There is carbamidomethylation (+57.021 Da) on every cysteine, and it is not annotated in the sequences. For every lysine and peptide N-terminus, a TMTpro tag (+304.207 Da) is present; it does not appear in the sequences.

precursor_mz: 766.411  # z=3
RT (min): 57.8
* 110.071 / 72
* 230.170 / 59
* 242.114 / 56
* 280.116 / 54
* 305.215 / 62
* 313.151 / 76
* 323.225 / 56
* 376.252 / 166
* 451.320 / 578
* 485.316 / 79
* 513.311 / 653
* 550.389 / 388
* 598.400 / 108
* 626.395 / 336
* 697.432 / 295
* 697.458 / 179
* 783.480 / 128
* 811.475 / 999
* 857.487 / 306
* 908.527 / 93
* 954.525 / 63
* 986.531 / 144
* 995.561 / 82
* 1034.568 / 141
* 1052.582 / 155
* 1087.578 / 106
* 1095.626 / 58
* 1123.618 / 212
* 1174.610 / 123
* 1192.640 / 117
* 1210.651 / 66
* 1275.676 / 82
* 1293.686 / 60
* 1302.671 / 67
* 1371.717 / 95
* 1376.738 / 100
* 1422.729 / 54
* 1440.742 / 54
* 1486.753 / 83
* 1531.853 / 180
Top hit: AHIANPSGASTECFVK (near certain)
Precursor neutral mass: 2296.211 Da
Fragment annotation:
811.475 → b5
513.311 → b2
451.320 → y1
550.389 → y2
626.395 → b3
857.487 → y4
697.432 → b4
1123.618 → b9
697.458 → y3
376.252 → b1
1052.582 → b8
986.531 → y5
1034.568 → b8-H2O
783.480 → a5
1174.610 → y7
1192.640 → b10-H2O
598.400 → a3
1087.578 → y6
908.527 → b6
1486.753 → y11
995.561 → b7
485.316 → a2
313.151 → internal PSGA
110.071 → imm H
1302.671 → y9
1210.651 → b10
305.215 → cleaved tag
1293.686 → b11-H2O
1095.626 → a9
242.114 → internal PSG
1440.742 → b12
1422.729 → b12-H2O

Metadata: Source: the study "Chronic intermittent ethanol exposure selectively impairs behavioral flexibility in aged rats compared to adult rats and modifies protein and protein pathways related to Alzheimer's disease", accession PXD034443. Sample species: Rattus norvegicus. Conditions of this sample: material: hippocampus; time: young adult (8 weeks old at start); tmt mix: ethanol gavage and water gavage rats; fraction: 4. Proteolytic enzyme: trypsin. These spectra were measured on Q Exactive HF.